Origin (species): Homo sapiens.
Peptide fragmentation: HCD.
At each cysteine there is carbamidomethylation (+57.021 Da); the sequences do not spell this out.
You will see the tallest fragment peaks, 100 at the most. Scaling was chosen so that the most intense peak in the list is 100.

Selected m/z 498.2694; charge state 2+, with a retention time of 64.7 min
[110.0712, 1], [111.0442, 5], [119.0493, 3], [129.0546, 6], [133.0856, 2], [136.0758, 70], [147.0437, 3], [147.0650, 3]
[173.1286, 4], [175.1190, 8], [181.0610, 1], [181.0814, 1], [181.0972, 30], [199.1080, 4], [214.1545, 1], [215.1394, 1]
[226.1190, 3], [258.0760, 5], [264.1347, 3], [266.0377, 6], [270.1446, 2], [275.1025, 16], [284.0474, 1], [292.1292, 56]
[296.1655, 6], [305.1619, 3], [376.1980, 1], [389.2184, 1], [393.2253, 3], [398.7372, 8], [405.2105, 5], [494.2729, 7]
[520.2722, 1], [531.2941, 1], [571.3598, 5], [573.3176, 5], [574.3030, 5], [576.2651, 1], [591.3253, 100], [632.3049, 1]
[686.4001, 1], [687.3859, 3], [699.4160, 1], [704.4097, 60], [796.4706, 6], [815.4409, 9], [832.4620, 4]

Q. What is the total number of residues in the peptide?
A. Length: 8 residues.

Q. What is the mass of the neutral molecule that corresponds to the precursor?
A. Mass (neutral) 994.524 Da, computed as (m/z − 1.00728) × 2.

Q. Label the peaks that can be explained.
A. 175.1190 y1 +R, 393.2253 y3 +AF, 494.2729 y4 +T, 591.3253 y5 +P, 296.1655 y5²⁺, 704.4097 y6 +L, 832.4620 y7 +Q, 292.1292 b2 +YQ, 405.2105 b3 +L, 305.1619 y2-NH3, 376.1980 y3-NH3, 573.3176 y5-H2O, 574.3030 y5-NH3, 686.4001 y6-H2O, 687.3859 y6-NH3, 815.4409 y7-NH3, 275.1025 b2-NH3, 264.1347 a2, 181.0972 int(PT-H2O), 199.1080 int(PT), 270.1446 int(PTA), 136.0758 imm. Y

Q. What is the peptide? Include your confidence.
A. YQLPTAFR (99%)